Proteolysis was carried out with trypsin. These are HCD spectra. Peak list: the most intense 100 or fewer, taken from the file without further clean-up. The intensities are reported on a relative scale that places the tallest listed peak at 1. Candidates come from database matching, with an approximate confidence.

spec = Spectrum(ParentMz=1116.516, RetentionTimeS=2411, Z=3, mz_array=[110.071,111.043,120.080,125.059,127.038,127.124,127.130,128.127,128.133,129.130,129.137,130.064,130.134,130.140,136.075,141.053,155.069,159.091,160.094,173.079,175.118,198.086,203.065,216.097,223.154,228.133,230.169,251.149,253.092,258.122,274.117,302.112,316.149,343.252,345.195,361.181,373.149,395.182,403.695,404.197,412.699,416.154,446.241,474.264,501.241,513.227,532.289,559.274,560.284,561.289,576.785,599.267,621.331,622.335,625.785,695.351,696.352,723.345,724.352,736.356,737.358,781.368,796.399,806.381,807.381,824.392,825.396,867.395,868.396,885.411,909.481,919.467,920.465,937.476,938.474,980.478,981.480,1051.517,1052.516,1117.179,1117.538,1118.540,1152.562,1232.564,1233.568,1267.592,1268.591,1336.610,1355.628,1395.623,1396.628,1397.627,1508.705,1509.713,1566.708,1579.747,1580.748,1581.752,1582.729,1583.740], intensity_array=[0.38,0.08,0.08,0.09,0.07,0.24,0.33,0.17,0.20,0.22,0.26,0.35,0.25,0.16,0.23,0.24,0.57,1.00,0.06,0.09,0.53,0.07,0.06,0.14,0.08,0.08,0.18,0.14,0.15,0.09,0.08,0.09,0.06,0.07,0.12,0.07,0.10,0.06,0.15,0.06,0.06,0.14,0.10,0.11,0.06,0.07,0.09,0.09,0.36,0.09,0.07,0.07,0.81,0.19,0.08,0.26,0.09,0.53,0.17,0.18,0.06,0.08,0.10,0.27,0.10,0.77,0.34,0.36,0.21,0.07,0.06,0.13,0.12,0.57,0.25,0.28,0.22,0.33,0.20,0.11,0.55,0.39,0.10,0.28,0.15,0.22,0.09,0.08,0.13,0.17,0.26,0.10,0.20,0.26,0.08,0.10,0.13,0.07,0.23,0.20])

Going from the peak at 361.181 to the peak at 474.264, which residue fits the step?
That is a gap of 113.083, so it matches leucine or isoleucine (L/I) (residue mass 113.084).

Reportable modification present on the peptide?
Yes, modified as follows: a TMT 6/10/11-plex tag on the N-terminus.

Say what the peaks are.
[(175.12, "y1"), (361.18, "y3"), (474.26, "y4"), (621.33, "y5"), (736.36, "y6"), (867.40, "y7"), (980.48, "y8"), (559.27, "y9^2+"), (1232.56, "y10"), (1395.62, "y11"), (1508.71, "y12"), (1579.75, "y13"), (345.20, "b1"), (446.24, "b2"), (560.28, "b3"), (723.35, "b4"), (824.39, "b5"), (937.48, "b6"), (1051.52, "b7"), (1152.56, "b8"), (1267.59, "b9"), (1582.73, "b12"), (781.37, "y13-H2O^2+"), (806.38, "b5-H2O"), (919.47, "b6-H2O"), (1336.61, "b10-H2O"), (532.29, "a3"), (695.35, "a4"), (796.40, "a5"), (909.48, "a6"), (198.09, "int. TN-H2O"), (203.07, "int. DS"), (216.10, "int. TN"), (223.15, "int. HL-CO"), (228.13, "int. LN"), (251.15, "int. HL"), (253.09, "int. DH"), (258.12, "int. WA"), (274.12, "int. DW-CO"), (302.11, "int. DW"), (316.15, "int. DSL"), (373.15, "int. DWA"), (416.15, "int. YDH"), (110.07, "immonium H"), (120.08, "immonium F"), (136.08, "immonium Y"), (159.09, "immonium W"), (230.17, "tag ion"), (127.12, "tag reporter"), (127.13, "tag reporter"), (128.13, "tag reporter"), (128.13, "tag reporter"), (129.13, "tag reporter"), (129.14, "tag reporter"), (130.13, "tag reporter"), (130.14, "tag reporter"), (160.09, "immonium W isotope"), (561.29, "b3 isotope"), (622.34, "y5 isotope"), (696.35, "a4 isotope"), (724.35, "b4 isotope"), (737.36, "y6 isotope"), (807.38, "b5-H2O isotope"), (825.40, "b5 isotope"), (868.40, "y7 isotope"), (920.47, "b6-H2O isotope"), (938.47, "b6 isotope"), (981.48, "y8 isotope"), (1052.52, "b7 isotope"), (1233.57, "y10 isotope"), (1268.59, "b9 isotope"), (1396.63, "y11 isotope"), (1397.63, "y11 2nd isotope"), (1509.71, "y12 isotope"), (1580.75, "y13 isotope"), (1581.75, "y13 2nd isotope"), (1583.74, "b12 isotope")]

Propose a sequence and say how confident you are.
1) [+229.1629]-DTNYTLNTDSLDWALYDHLMDFLADR, confident, 99%

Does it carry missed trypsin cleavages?
No.